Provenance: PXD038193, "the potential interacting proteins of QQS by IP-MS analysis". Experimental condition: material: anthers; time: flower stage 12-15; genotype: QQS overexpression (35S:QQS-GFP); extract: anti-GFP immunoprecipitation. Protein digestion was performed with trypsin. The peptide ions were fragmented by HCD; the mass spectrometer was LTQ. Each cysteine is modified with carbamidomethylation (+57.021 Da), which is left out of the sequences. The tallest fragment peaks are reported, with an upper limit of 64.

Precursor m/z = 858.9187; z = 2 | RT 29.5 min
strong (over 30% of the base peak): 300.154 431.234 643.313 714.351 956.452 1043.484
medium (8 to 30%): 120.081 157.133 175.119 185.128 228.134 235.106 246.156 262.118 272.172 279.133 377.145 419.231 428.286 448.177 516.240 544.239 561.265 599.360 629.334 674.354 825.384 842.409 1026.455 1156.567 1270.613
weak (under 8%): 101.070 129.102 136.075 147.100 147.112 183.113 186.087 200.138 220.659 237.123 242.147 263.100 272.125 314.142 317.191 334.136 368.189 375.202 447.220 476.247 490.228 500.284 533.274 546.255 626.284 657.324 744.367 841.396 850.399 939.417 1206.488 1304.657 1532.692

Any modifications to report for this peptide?
No modification to report.

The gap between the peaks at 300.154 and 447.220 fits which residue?
Between the peaks lies a gap of 147.066, matching phenylalanine (F), for which the residue mass is 147.068.

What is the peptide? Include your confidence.
IADFNLSNQAPDNAAR (confidence 0.99)

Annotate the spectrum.
643.313 -> y6; 1043.484 -> y10; 714.351 -> y7; 300.154 -> b3; 431.234 -> y4; 956.452 -> y9; 1156.567 -> y11; 842.409 -> y8; 561.265 -> b5; 175.119 -> y1; 1270.613 -> y12; 185.128 -> b2; 377.145 -> int DFN; 544.239 -> b5-NH3; 262.118 -> int FN; 120.081 -> immonium F; 157.133 -> a2; 246.156 -> y2; 1026.455 -> y10-NH3; 674.354 -> b6; 228.134 -> int NL; 235.106 -> int DF-CO; 825.384 -> y8-NH3; 317.191 -> y3; 490.228 -> int DFNL; 375.202 -> int FNL; 263.100 -> int DF; 657.324 -> b6-NH3; 186.087 -> int NA; 200.138 -> int NL-CO; 850.399 -> prec-NH3 2+; 939.417 -> y9-NH3; 447.220 -> b4; 101.070 -> immonium Q; 334.136 -> int ADF; 626.284 -> y6-NH3; 1532.692 -> y14; 314.142 -> int NQA

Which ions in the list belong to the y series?
y1, y2, y3, y4, y6, y7, y8, y9, y10, y11, y12 and y14.